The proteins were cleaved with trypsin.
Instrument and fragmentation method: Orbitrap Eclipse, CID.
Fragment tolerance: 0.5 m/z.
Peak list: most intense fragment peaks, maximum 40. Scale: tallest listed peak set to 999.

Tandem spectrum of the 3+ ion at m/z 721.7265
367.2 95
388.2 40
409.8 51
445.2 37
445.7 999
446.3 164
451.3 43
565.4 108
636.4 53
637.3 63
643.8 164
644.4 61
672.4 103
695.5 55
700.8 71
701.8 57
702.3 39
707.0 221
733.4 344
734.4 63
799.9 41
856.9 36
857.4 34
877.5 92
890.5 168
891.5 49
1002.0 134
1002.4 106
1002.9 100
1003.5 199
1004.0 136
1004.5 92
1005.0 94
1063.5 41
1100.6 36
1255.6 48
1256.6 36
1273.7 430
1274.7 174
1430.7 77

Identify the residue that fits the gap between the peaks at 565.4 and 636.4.
Observed difference: 71.0. Matching residue: alanine (A). Residue mass: 71.0.

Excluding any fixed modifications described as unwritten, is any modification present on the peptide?
Yes, namely a TMTpro tag on the N-terminus and a TMTpro tag on K15.

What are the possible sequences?
(tmtpro)-RAENDPLGEGSPANK(tmtpro)
Confidence: 99%

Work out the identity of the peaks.
451.3 is y1, 565.4 is y2, 636.4 is y3, 733.4 is y4, 367.2 is y4 2+, 877.5 is y6, 1063.5 is y8, 1273.7 is y10, 637.3 is y10 2+, 388.2 is b4 2+, 890.5 is b5, 445.7 is b5 2+, 1100.6 is b7, 643.8 is b9 2+, 672.4 is b10 2+, 1430.7 is b11, 799.9 is b13 2+, 856.9 is b14 2+, 1255.6 is y10-H2O, 707.0 is b11-H2O 2+, 734.4 is y4 isotope, 891.5 is b5 isotope, 1274.7 is y10 isotope

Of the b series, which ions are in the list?
b4, b5, b7, b9, b10, b11, b13 and b14.